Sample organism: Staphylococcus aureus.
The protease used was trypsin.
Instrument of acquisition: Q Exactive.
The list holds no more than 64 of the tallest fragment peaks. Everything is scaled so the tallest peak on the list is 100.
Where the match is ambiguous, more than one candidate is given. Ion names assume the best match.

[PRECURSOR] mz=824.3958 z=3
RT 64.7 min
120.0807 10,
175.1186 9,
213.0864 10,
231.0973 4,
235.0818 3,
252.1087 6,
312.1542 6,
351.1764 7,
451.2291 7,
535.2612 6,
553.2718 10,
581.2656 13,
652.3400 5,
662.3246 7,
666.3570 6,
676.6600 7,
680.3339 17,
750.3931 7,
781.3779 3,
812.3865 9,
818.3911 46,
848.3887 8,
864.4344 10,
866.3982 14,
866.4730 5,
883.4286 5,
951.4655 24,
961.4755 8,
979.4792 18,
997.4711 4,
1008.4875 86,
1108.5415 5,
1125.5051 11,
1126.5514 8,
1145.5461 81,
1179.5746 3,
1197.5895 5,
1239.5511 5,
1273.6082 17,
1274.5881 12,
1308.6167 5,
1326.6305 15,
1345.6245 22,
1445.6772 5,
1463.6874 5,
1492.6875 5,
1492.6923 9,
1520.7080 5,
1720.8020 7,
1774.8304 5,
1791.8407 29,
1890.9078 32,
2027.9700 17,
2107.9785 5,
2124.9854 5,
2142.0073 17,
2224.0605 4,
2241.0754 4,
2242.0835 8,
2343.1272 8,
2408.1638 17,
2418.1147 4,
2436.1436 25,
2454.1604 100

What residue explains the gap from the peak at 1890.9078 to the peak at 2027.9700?
The gap is 137.0622, which matches histidine (H), residue mass 137.0589.

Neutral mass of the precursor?
The neutral mass is 2470.166 Da, from (m/z − 1.00728) × 3.

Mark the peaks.
175.12 → y1 +R
451.23 → y3 +FE
750.39 → y5 +IW
864.43 → y6 +N
951.47 → y7 +S
1008.49 → y8 +G
1145.55 → y9 +H
1274.59 → y10 +E
1345.62 → y11 +A
1492.69 → y12 +F
1720.80 → y14 +DL
1791.84 → y15 +A
1890.91 → y16 +V
2027.97 → y17 +H
2142.01 → y18 +N
2241.08 → y19 +V
781.38 → y20+++ +T
231.10 → b2 +ET
581.27 → b5 +VNH
680.33 → b6 +V
866.40 → b8 +AD
979.48 → b9 +L
1126.55 → b10 +F
1197.59 → b11 +A
1326.63 → b12 +E
1463.69 → b13 +H
1520.71 → b14 +G
2124.99 → y18-NH3
2224.06 → y19-NH3
213.09 → b2-H2O
312.15 → b3-H2O
662.32 → b6-H2O
848.39 → b8-H2O
961.48 → b9-H2O
1108.54 → b10-H2O
1179.57 → b11-H2O
1308.62 → b12-H2O
1445.68 → b13-H2O
553.27 → a5
652.34 → a6
818.39 → parent-H2O+++
252.11 → int(NH)
351.18 → int(VNH)
120.08 → imm(F)
2242.08 → y19 13C

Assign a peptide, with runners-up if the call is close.
ETVNHVADLFAEHGSNIWFER
Estimated confidence: 0.99